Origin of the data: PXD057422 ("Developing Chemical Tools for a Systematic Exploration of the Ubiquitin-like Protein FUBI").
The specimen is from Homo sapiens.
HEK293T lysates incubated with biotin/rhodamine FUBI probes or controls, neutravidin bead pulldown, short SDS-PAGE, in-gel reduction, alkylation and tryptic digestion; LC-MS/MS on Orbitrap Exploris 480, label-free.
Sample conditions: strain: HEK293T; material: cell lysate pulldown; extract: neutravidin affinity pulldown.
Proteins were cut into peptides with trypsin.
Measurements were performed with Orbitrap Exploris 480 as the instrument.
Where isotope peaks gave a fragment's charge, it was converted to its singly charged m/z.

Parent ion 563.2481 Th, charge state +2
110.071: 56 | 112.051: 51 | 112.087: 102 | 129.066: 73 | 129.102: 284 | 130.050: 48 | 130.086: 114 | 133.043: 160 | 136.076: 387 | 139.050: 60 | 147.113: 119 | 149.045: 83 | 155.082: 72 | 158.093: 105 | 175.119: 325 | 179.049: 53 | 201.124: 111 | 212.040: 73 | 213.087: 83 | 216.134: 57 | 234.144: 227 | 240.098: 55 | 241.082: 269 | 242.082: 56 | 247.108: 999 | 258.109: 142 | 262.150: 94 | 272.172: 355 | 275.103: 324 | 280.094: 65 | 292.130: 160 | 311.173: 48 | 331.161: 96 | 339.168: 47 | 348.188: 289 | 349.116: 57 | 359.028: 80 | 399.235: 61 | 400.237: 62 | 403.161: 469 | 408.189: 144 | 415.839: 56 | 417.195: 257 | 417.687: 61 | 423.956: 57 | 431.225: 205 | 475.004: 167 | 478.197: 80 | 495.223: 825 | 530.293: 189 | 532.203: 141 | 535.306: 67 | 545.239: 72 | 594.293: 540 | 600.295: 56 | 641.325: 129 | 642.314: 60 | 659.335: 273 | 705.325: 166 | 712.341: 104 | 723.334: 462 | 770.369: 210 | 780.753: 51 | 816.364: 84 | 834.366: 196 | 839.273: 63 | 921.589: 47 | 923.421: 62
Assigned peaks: 147.113 y1 +K, 234.144 y2 +S, 348.188 y3 +N, 495.223 y4 +M[Oxidation], 594.293 y5 +V, 723.334 y6 +E, 275.103 b2 +E[Dehydrated]Y, 403.161 b3 +Q, 532.203 b4 +E, 129.102 y1-18, 130.086 y1-17, 216.134 y2-18, 331.161 y3-17, 431.225 y4-64, 478.197 y4-17, 530.293 y5-64, 659.335 y6-64, 705.325 y6-18, 834.366 y7-17, 417.195 y7-18(2+), 417.687 y7-17(2+), 247.108 a2, 240.098 internal QE-18, 258.109 internal QE, 292.130 internal YQ, 349.116 internal M[Oxidation]NS, 136.076 imm. Y
Leading candidate: E[Dehydrated]YQEVM[Oxidation]NSK (confidence 60%); else EYQE[Dehydrated]VM[Oxidation]NSK (confidence 25%)